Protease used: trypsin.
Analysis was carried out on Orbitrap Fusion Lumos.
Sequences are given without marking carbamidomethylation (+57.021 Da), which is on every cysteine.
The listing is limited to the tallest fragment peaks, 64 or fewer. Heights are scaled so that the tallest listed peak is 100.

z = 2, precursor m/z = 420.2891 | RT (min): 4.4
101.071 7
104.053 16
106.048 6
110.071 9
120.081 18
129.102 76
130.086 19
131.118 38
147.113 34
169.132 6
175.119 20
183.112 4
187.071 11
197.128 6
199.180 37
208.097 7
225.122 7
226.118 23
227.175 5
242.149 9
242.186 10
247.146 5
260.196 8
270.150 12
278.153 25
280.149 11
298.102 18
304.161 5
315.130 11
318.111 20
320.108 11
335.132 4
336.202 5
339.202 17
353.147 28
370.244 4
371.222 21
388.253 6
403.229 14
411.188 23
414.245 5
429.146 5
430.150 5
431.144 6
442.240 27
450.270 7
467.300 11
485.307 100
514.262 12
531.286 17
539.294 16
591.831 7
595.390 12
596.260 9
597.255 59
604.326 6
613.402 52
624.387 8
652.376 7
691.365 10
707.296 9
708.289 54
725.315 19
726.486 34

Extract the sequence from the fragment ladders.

The precursor's neutral mass is 838.564 Da, given m/z 420.2891 and charge 2+.

The y-ion series, read from the C-terminus, with a start of 19.018 (water plus a proton):
y1 147.113: +128.095 = K
y2 260.196: +113.083 = L/I
y3 388.253: +128.057 = Q
y4 485.307: +97.054 = P
y5 613.402: +128.095 = K
y6 726.486: +113.084 = L/I
End of the y ladder to MH+: 113.08 = L/I

Spectrum assigned to ILKPQLK (calc. 838.564 Da). The mass differences alone cannot distinguish L from I.

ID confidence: 99%
Fragment annotation:
147.11	y1
260.20	y2
388.25	y3
485.31	y4
613.40	y5
726.49	y6
227.18	b2
129.10	y1-H2O
130.09	y1-NH3
242.19	y2-H2O
370.24	y3-H2O
467.30	y4-H2O
199.18	a2
339.20	int. PQL
101.07	imm. Q